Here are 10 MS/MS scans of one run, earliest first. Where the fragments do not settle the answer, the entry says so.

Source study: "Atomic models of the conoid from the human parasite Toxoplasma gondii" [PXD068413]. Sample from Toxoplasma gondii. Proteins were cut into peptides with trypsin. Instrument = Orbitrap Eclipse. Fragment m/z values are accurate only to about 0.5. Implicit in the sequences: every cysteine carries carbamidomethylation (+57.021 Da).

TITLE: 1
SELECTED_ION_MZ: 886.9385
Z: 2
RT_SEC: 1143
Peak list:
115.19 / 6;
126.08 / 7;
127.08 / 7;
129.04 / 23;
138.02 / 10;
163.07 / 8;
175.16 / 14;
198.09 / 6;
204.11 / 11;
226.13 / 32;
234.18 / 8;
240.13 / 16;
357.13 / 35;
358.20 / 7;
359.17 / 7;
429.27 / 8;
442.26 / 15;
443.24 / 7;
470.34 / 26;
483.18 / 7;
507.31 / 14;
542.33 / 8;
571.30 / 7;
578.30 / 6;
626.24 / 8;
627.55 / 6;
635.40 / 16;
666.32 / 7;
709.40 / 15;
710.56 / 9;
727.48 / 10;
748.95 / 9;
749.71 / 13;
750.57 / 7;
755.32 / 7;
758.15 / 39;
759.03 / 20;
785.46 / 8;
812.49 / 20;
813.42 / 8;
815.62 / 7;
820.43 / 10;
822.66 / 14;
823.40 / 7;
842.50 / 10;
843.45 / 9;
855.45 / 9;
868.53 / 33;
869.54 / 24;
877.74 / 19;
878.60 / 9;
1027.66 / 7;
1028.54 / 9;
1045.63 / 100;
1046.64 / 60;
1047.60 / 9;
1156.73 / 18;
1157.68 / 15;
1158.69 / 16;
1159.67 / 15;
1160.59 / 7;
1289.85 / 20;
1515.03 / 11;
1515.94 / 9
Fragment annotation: 234.18 = y2 +SK, 507.31 = y5 +SGE, 578.30 = y6 +A, 635.40 = y7 +G, 820.43 = y9 +AN, 1045.63 = y11 +PQ, 1158.69 = y12 +L, 1289.85 = y13 +M, 1515.03 = y15 +PQ, 758.15 = y15++, 727.48 = b6, 1027.66 = y11-H2O, 1028.54 = y11-NH3, 748.95 = y15-H2O++, 240.13 = b2-H2O, 709.40 = b6-H2O or y14++, 877.74 = p-H2O++, 1046.64 = y11 13C, 1159.67 = y12 13C, 1515.94 = y15 13C
Candidate peptides:
1) EKPQMLPQANGASGESK picked at isotope +1 [almost certain]

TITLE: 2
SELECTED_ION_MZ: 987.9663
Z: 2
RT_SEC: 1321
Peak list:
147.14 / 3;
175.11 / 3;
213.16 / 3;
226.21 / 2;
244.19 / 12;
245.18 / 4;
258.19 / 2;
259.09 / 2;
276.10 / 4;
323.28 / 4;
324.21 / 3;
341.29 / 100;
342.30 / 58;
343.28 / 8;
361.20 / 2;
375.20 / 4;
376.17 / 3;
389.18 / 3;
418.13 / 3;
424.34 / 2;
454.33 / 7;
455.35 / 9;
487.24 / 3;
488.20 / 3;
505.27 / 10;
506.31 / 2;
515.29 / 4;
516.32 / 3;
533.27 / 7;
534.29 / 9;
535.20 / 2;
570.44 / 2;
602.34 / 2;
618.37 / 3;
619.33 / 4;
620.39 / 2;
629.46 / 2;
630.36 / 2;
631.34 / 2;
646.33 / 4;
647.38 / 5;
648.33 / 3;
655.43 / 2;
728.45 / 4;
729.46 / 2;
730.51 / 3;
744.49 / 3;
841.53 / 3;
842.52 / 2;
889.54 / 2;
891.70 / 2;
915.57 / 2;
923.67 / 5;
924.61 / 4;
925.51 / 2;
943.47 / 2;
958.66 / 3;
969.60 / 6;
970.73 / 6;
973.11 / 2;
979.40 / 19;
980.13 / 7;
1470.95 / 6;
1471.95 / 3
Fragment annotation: 175.11 = y1 +R, 361.20 = y3 +GE, 505.27 = y5 +GS, 424.34 = b4, 655.43 = b7 +SGS, 915.57 = b9 +PY, 487.24 = y5-H2O, 226.21 = a2, 506.31 = y5 13C
Candidate peptides:
1) RPGLSGSPYPQSQN(+0.98)GSGER [more likely than not]

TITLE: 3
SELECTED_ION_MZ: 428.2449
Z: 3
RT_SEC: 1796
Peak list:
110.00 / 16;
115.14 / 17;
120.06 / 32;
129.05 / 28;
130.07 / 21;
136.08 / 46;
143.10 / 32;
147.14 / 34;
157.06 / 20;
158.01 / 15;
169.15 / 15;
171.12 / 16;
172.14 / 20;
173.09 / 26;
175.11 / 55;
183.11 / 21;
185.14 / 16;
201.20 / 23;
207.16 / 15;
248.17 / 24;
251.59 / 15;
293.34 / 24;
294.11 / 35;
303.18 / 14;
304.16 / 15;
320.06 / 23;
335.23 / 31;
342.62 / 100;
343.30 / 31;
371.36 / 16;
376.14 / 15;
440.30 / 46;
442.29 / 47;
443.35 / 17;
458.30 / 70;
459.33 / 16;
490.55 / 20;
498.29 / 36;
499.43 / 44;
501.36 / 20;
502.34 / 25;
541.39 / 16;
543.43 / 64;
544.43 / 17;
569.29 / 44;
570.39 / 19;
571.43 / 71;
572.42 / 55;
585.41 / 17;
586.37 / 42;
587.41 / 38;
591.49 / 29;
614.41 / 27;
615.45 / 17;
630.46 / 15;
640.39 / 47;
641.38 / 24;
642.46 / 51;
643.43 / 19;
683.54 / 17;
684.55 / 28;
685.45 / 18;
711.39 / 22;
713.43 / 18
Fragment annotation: 147.14 = y1 +K, 248.17 = y2 +T, 335.23 = y3 +S, 498.29 = y4 +Y, 569.29 = y5 +A, 640.39 = y6 +A, 711.39 = y7 +A, 371.36 = b3 +RTL, 458.30 = b4 +S, 571.43 = b5 +L, 642.46 = b6 +A, 713.43 = b7 +A, 440.30 = b4-H2O, 343.30 = a3, 136.08 = immonium Y, 459.33 = b4 13C, 570.39 = y5 13C, 641.38 = y6 13C, 643.43 = b6 13C
Candidate peptides:
1) RTLSLAAAYSTK picked at isotope +1 [almost certain]

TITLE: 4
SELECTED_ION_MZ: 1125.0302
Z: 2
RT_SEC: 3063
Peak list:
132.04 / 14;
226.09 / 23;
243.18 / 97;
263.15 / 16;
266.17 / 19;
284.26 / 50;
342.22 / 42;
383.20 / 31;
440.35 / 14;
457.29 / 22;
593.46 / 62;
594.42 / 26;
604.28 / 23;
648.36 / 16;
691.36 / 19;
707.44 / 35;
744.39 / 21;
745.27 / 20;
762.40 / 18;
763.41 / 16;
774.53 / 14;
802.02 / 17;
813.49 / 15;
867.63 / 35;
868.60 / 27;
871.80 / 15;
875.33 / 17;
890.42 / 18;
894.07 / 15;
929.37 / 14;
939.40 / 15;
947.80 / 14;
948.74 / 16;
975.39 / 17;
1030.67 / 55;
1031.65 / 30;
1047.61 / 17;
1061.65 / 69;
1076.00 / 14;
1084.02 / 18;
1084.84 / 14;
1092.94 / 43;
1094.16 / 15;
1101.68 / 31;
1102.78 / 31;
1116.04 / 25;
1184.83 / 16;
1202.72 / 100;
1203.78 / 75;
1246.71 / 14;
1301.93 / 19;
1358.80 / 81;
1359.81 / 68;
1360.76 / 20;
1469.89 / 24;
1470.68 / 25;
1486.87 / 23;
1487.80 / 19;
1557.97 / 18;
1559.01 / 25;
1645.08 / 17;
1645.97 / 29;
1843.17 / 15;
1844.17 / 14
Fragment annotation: 284.26 = y2 +HK, 383.20 = y3 +V, 593.46 = y5 +PL, 707.44 = y6 +N, 867.63 = y7 +C, 1030.67 = y8 +Y, 1101.68 = y9 +A, 1202.72 = y10 +T, 1301.93 = y11 +V, 1358.80 = y12 +G, 1486.87 = y13 +Q, 1557.97 = y14 +A, 1645.08 = y15 +S, 243.18 = b2 +NQ, 342.22 = b3 +V, 457.29 = b4 +D, 604.28 = b5 +M(+15.99), 691.36 = b6 +S, 762.40 = b7 +A, 890.42 = b8 +Q, 266.17 = y2-H2O, 1469.89 = y13-NH3, 226.09 = b2-NH3, 440.35 = b4-NH3, 744.39 = b7-H2O, 929.37 = b9-H2O, 594.42 = y5 13C, 1031.65 = y8 13C, 1203.78 = y10 13C, 1359.81 = y12 13C, 1487.80 = y13 13C
Candidate peptides:
1) NQVDM(+15.99)SAQGVTAYCNPLVHK picked at isotope +1 [almost certain]

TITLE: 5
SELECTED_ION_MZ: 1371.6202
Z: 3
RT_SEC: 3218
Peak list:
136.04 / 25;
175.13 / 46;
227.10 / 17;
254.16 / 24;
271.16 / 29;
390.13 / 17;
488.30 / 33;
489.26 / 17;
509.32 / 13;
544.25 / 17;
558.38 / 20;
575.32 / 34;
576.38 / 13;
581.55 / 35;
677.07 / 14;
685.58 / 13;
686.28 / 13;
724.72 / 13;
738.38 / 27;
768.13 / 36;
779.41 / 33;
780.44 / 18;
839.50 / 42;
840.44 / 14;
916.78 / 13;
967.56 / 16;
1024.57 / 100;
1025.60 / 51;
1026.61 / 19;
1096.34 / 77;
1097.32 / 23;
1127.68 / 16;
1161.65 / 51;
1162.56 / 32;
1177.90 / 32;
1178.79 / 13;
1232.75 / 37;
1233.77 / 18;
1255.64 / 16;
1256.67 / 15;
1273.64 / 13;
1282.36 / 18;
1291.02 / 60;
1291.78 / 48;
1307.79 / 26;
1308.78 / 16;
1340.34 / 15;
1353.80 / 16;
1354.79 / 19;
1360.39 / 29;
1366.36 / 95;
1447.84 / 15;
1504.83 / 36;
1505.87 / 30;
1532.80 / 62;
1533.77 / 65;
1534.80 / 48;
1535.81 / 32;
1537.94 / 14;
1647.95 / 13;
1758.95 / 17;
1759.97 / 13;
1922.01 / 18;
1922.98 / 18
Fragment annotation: 175.13 = y1 +R, 488.30 = y4 +PTD, 575.32 = y5 +S, 738.38 = y6 +Y, 839.50 = y7 +T, 967.56 = y8 +Q, 1024.57 = y9 +G, 1161.65 = y10 +H, 581.55 = y10++, 1232.75 = y11 +A, 1447.84 = y13 +SQ, 1534.80 = y14 +S, 768.13 = y14++, 1647.95 = y15 +L, 1096.34 = y21++, 1177.90 = y22++ +Y, 1291.02 = y24++ +PE, 271.16 = b2 +NR, 779.41 = b7, 390.13 = b7++, 1127.68 = b10 +NFS, 1255.64 = b12 +GA, 685.58 = b14++ +GG, 1532.80 = b15 +Y, 1758.95 = b17 +PE, 558.38 = y5-NH3, 254.16 = b2-NH3, 576.38 = y5 13C, 780.44 = b7 13C, 840.44 = y7 13C, 1025.60 = y9 13C, 1162.56 = y10 13C, 1233.77 = y11 13C, 1256.67 = b12 13C, 1533.77 = b15 13C, 1535.81 = y14 13C, 1759.97 = b17 13C
Candidate peptides:
1) NRPPAQDNFSGAGGYPEYPSSSNALSSQAHGQTYSPTDR picked at isotope +1 [highly likely]

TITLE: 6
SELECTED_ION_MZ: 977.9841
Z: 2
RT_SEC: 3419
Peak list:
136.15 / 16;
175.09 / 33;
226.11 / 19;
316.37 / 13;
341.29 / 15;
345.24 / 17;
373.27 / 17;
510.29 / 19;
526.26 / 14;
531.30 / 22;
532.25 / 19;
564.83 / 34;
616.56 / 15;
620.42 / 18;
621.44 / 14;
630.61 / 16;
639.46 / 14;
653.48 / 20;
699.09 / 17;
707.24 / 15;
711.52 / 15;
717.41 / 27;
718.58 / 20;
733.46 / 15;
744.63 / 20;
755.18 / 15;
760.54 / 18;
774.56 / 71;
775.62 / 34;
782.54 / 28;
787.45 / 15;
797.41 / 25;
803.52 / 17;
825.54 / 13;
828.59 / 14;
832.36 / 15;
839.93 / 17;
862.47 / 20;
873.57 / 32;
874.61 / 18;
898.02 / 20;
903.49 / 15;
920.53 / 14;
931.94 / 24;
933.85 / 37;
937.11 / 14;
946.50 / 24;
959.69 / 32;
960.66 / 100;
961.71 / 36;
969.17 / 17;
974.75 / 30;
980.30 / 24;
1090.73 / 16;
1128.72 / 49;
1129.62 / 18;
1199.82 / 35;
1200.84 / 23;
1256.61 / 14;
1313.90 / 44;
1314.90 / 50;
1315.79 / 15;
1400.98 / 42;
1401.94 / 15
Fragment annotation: 175.09 = y1 +R, 345.24 = y3 +GL, 531.30 = y5 +SV, 630.61 = y6 +V, 717.41 = y7 +S, 774.56 = y8 +G, 873.57 = y9 +V, 974.75 = y10 +T, 1199.82 = y12 +PQ, 1256.61 = y13 +G, 1313.90 = y14 +G, 1400.98 = y15 +S, 782.54 = y16++ +Y, 839.93 = y17++ +D, 933.85 = y19++ +TS, 755.18 = b8, 980.30 = b10 +PQ, 373.27 = b4-H2O, 526.26 = a5, 136.15 = immonium Y, 775.62 = y8 13C, 874.61 = y9 13C, 1200.84 = y12 13C, 1401.94 = y15 13C
Candidate peptides:
1) STSDYSGGPQTVGSVSVGLR picked at isotope +1 [almost certain]

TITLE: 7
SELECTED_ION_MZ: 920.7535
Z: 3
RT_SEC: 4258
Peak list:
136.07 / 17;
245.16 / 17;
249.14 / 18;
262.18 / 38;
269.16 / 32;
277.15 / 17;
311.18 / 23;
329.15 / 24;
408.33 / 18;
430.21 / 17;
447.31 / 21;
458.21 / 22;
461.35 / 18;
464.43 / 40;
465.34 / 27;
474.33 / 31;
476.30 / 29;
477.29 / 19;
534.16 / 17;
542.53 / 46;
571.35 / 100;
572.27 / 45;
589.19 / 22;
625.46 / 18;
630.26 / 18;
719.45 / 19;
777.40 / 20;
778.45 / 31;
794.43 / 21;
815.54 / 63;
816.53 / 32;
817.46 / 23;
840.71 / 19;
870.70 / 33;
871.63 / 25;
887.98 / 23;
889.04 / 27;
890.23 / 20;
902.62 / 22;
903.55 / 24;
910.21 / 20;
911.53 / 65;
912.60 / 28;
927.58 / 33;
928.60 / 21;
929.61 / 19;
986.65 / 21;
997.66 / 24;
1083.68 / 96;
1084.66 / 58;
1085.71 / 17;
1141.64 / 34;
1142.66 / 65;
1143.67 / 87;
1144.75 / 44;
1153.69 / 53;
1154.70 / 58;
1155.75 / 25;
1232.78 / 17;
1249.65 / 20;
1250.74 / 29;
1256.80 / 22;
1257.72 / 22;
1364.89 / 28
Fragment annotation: 262.18 = y2 +SR, 474.33 = y4 +PD, 571.35 = y5 +P, 815.54 = y7 +PF, 408.33 = y7++, 986.65 = y9 +GN, 1083.68 = y10 +P, 542.53 = y10++, 277.15 = b2 +IY, 1143.67 = b21++, 1249.65 = b23++ +PD, 245.16 = y2-NH3, 911.53 = y8-H2O, 447.31 = b4-H2O, 778.45 = b7-H2O, 1141.64 = b10-NH3, 249.14 = a2, 136.07 = immonium Y, 572.27 = y5 13C, 816.53 = y7 13C, 912.60 = y8-H2O 13C, 1084.66 = y10 13C
Candidate peptides:
1) IYTSPAYAQYCGTAEPGNPFPPDSR picked at isotope +1 [highly likely]

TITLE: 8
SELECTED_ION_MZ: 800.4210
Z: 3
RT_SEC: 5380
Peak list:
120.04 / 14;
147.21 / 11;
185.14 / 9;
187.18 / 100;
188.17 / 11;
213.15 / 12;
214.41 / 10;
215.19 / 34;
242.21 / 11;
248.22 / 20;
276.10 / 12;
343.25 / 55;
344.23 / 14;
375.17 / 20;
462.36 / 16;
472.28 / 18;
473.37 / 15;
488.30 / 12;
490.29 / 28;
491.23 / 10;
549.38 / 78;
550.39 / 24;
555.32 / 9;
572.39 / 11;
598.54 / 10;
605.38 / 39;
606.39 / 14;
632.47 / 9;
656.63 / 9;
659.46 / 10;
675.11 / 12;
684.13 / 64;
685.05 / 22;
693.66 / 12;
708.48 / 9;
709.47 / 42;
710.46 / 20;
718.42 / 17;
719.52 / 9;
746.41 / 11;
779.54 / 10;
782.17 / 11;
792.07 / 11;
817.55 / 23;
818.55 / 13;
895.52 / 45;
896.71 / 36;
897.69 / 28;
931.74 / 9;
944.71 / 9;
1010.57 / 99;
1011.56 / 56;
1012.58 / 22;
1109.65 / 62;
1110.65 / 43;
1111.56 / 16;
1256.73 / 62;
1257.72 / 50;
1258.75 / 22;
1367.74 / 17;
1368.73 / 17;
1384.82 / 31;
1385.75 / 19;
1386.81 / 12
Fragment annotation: 605.38 = y5, 718.42 = y6 +L, 817.55 = y7 +V, 709.47 = y12++, 895.52 = y16++, 213.15 = b2 +LV, 1109.65 = b11, 555.32 = b11++, 1367.74 = b13 +EE, 684.13 = b13++, 185.14 = a2, 120.04 = immonium F, 606.39 = y5 13C, 719.52 = y6 13C, 818.55 = y7 13C, 1110.65 = b11 13C, 1368.73 = b13 13C
Candidate peptides:
1) LVIPEGGFPAQEETIVLGCNVR picked at isotope +1 [highly likely]

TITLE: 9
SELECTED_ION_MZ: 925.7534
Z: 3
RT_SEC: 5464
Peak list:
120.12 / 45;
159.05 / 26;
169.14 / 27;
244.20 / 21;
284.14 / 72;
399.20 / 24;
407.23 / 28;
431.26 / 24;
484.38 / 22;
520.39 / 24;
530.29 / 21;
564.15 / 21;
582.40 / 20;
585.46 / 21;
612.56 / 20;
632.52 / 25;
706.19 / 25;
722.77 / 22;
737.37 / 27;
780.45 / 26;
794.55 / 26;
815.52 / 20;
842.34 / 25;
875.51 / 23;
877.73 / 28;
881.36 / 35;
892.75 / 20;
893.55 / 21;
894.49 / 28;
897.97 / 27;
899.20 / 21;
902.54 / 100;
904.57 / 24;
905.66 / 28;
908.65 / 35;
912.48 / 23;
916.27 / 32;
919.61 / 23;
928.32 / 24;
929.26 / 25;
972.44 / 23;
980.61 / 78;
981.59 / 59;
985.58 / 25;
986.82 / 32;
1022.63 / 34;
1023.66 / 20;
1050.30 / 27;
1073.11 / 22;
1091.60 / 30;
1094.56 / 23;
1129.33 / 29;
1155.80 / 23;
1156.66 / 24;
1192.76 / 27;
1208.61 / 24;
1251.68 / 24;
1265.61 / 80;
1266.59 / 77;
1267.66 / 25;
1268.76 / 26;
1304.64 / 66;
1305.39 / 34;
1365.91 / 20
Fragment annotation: 407.23 = y3 +MEK, 520.39 = y4 +I, 893.55 = y7 +DEE, 1022.63 = y8 +E, 1208.61 = y10 +DA, 1265.61 = y11 +G, 897.97 = y16++, 399.20 = b4, 737.37 = b7 +PLQ, 794.55 = b8 +G, 980.61 = b9 +W, 632.52 = b12++ +PAD, 706.19 = b13++ +F, 875.51 = y7-H2O, 919.61 = p-H2O+++, 120.12 = immonium F, 159.05 = immonium W, 981.59 = b9 13C, 1023.66 = y8 13C, 1266.59 = y11 13C
Candidate peptides:
1) GGHFPLQGWPADFVGDAEDEEIMEK picked at isotope +1 [almost certain]

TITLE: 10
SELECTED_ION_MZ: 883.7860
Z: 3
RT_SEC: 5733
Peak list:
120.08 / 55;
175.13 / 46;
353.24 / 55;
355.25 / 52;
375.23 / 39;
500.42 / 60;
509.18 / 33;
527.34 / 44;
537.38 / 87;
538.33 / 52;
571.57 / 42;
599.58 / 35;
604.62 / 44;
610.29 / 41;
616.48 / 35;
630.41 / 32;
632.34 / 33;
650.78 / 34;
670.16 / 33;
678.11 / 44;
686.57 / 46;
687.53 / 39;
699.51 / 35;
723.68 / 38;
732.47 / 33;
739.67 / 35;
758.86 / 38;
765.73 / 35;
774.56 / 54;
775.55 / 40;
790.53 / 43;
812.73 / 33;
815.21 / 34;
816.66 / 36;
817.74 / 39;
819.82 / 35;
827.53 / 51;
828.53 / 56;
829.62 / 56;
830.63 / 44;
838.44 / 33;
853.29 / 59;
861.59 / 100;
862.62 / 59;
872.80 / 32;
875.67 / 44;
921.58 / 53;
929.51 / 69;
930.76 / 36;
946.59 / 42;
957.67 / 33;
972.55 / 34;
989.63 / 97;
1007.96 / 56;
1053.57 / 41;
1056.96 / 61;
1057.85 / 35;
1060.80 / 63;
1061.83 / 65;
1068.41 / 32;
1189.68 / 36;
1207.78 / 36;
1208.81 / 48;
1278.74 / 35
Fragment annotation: 175.13 = y1 +R, 375.23 = y3 +LS, 616.48 = y5 +QI, 687.53 = y6 +A, 774.56 = y7 +S, 861.59 = y8 +S, 989.63 = y9 +Q, 1060.80 = y10 +A, 1207.78 = y11 +F, 1278.74 = y12 +A, 739.67 = y14++ +QA, 732.47 = b7, 946.59 = b9 +LT, 650.78 = b12++ +PEQ, 686.57 = b13++ +A, 827.53 = b8-H2O, 120.08 = immonium F, 862.62 = y8 13C
Candidate peptides:
1) NAGQTFLLTPEQAAFAQSSAQILSR [highly likely]